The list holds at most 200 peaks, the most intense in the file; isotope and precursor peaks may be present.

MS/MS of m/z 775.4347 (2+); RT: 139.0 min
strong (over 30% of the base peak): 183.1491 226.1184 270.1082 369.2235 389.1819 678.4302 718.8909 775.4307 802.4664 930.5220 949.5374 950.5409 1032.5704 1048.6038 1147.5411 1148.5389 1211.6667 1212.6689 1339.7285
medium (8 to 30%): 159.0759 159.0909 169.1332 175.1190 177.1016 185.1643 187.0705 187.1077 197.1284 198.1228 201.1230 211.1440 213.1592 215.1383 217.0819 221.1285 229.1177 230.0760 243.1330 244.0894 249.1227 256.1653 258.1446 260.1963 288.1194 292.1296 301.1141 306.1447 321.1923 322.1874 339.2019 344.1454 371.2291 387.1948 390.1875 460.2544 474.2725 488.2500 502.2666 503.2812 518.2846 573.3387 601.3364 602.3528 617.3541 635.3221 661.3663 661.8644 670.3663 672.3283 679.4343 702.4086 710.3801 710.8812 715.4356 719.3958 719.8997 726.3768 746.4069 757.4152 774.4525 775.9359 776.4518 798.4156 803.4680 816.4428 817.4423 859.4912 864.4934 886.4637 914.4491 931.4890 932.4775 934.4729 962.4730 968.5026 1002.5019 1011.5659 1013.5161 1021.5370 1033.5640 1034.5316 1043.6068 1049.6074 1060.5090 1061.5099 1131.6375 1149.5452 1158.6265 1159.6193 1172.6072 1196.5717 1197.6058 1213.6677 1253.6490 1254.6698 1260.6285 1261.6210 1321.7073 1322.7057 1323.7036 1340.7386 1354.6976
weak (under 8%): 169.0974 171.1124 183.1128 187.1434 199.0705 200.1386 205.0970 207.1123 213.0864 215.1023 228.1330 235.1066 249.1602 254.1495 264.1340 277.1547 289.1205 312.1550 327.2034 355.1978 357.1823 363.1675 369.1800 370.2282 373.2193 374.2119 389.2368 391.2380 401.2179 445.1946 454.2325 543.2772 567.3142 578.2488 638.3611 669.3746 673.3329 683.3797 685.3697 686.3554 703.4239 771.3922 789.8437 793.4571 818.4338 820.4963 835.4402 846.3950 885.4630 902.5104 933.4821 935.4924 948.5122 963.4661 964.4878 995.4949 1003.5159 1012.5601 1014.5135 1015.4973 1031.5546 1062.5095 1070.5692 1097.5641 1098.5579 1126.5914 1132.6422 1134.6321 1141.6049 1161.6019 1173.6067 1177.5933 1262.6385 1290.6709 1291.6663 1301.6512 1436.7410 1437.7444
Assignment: LPQYVFSLVNELK (prob. 0.99)
PTMs: none; Monoisotopic mass: 1548.8552 Da; Precursor mass error: -0.2 ppm; Share of listed intensity explained: 41%; Bonds covered: 11 of 12; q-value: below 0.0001; Protein's organism: Aquifex aeolicus; Stretches of unproven order: L12-K13
Assignments: a2 = 183.1491, b2 = 211.1440, y2 = 260.1963, b3-H2O = 321.1923, internal-LVN = 327.2034, b3 = 339.2019, y3-H2O = 371.2291, internal-PQY = 389.1819, y3 = 389.2368, internal-PQY+i = 390.1875, a4 = 474.2725, internal-PQYV = 488.2500, b4 = 502.2666, y4 = 503.2812, a5 = 573.3387, b5 = 601.3364, y5 = 602.3528, internal-PQYVF = 635.3221, y11-H2O²⁺ = 661.3663, y11-H2O²⁺+i = 661.8644, y11²⁺ = 670.3663, y12-NH3²⁺ = 710.3801, y12-NH3²⁺+i = 710.8812, y6 = 715.4356, y12²⁺ = 718.8909, y12²⁺+i = 719.3958, y12²⁺+2i = 719.8997, parent²⁺ = 775.4307, parent²⁺+i = 775.9359, y7 = 802.4664, y7+i = 803.4680, b7 = 835.4402, b8-NH3 = 931.4890, b8 = 948.5122, y8 = 949.5374, y8+i = 950.5409, y9 = 1048.6038, y9+i = 1049.6074, y10 = 1211.6667, y10+i = 1212.6689, y10+2i = 1213.6677, b11 = 1290.6709, b11+i = 1291.6663, y11-H2O = 1321.7073, y11-NH3 = 1322.7057, y11-NH3+i = 1323.7036, y11 = 1339.7285, y11+i = 1340.7386
Likely co-fragmented peptide: GFQGNLEPAVLYASEEVIEEK, charge 3, m/z 774.72; its peaks: b2 = 205.0970, y4 = 518.2846, y5 = 617.3541, y8 = 962.4730, b11 = 1126.5914, y10 = 1196.5717

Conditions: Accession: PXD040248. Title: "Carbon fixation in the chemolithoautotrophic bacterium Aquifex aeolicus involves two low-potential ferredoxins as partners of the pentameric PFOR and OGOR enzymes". Organism of origin: Aquifex aeolicus. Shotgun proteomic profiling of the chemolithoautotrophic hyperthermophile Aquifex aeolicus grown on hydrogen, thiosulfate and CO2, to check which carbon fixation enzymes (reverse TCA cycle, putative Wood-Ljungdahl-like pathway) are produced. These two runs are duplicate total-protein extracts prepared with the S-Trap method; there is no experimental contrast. Recorded for this sample: strain: VF5; material: cells; medium: SME mineral medium with thiosulfate under H2/CO2; time: late exponential phase; extract: total protein extract (5% SDS), S-Trap digestion. Peptides were generated by digestion with trypsin. Instrument: Q Exactive, HCD.